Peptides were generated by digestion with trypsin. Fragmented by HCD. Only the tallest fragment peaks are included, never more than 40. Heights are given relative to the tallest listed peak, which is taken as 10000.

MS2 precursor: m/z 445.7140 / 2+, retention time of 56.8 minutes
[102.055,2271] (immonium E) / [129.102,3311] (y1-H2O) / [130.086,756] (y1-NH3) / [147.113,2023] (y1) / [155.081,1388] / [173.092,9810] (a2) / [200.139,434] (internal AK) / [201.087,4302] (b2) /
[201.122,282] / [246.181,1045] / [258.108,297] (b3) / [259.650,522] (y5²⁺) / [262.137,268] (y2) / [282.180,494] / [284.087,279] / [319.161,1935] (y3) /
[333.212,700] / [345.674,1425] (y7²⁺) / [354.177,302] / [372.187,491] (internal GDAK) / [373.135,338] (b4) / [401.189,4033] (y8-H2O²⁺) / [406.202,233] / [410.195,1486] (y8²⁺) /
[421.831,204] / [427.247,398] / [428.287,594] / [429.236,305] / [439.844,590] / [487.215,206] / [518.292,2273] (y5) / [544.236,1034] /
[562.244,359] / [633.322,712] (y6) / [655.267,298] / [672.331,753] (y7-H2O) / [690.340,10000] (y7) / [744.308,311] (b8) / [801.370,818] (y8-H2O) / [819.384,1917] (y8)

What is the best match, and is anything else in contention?
AEGDAKGDK - firm

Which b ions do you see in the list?
b2, b3, b4 and b8.